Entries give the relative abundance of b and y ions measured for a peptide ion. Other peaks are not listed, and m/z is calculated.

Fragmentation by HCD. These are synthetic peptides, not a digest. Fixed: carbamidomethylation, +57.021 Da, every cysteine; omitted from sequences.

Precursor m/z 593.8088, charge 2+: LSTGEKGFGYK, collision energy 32
(147.113,50) [y1];
(201.123,29) [b2];
(310.176,17) [y2];
(359.193,2) [b4];
(367.198,17) [y3];
(414.716,2) [y7^2];
(443.227,25) [y8^2];
(488.235,3) [b5];
(493.751,73) [y9^2];
(514.266,17) [y4];
(537.267,100) [y10^2];
(571.287,55) [y5];
(699.382,36) [y6];
(820.420,3) [b8];
(828.425,15) [y7];
(877.441,8) [b9];
(885.446,71) [y8];
(986.494,62) [y9];
(1040.505,6) [b10];
(1073.526,41) [y10]

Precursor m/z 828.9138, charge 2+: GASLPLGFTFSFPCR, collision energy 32
(129.066,6) [b2];
(175.119,5) [y1];
(216.098,50) [b3];
(329.182,3) [b4];
(335.150,1) [y2];
(426.235,4) [b5];
(432.202,28) [y3];
(579.271,11) [y4];
(664.826,29) [y11^2];
(666.303,17) [y5];
(721.368,3) [y12^2];
(813.371,19) [y6];
(914.419,31) [y7];
(1061.487,14) [y8];
(1118.509,54) [y9];
(1231.593,15) [y10];
(1328.646,100) [y11]

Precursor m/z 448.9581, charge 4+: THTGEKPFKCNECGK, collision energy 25
(147.113,3) [y1];
(204.134,3) [y2];
(239.114,34) [b2];
(327.664,4) [b6^2];
(340.162,5) [b3];
(364.165,8) [y3];
(380.504,49) [y9^3];
(384.144,2) [y6^2];
(396.194,1) [b10^3];
(397.183,3) [b4];
(423.202,7) [y10^3];
(434.208,3) [b11^3];
(477.222,1) [b12^3];
(485.224,11) [y12^3];
(493.208,5) [y4];
(518.906,87) [y13^3];
(521.726,9) [y8^2];
(526.226,23) [b5];
(549.573,4) [b14^3];
(564.592,17) [y14^3];
(570.252,100) [y9^2];
(607.250,3) [y5];
(634.300,3) [y10^2];
(654.321,8) [b6];
(727.332,2) [y12^2];
(767.281,3) [y6];
(895.376,2) [y7]

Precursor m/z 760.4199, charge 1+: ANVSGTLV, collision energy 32
(118.086,3) [y1];
(186.087,100) [b2];
(231.170,25) [y2];
(285.156,49) [b3];
(332.218,6) [y3];
(372.188,42) [b4];
(429.209,6) [b5];
(476.271,5) [y5];
(530.257,39) [b6];
(643.341,21) [b7]

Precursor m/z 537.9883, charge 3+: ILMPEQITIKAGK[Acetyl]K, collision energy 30
(147.113,2) [y1];
(227.175,43) [b2];
(317.218,1) [y2];
(358.216,2) [b3];
(374.240,3) [y3];
(445.277,6) [y4];
(514.827,5) [y9^2];
(573.372,6) [y5];
(579.348,7) [y10^2];
(584.344,1) [b10^2];
(619.862,2) [b11^2];
(627.874,100) [y11^2];
(686.456,4) [y6];
(693.395,49) [y12^2];
(749.937,5) [y13^2];
(787.504,14) [y7];
(900.588,7) [y8];
(1028.646,4) [y9];
(1157.689,2) [y10];
(1254.742,2) [y11]

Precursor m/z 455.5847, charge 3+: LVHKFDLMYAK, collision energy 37
(147.113,100) [y1];
(213.160,18) [b2];
(218.150,92) [y2];
(350.219,24) [b3];
(370.708,6) [b6^2];
(381.213,69) [y3];
(427.250,5) [b7^2];
(478.314,6) [b4];
(508.268,7) [y8^2];
(512.254,42) [y4];
(576.797,16) [y9^2];
(625.338,26) [y5];
(853.493,4) [b7];
(887.433,36) [y7];
(984.534,4) [b8];
(1015.528,24) [y8]

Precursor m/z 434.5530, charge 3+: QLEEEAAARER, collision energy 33
(175.119,27) [y1];
(242.150,2) [b2];
(266.154,4) [y4^2];
(301.672,9) [y5^2];
(304.162,5) [y2];
(337.191,38) [y6^2];
(401.712,40) [y7^2];
(466.233,54) [y8^2];
(530.755,100) [y9^2];
(564.270,3) [b10^2];
(587.297,21) [y10^2];
(602.337,3) [y5];
(673.374,3) [y6];
(802.417,2) [y7]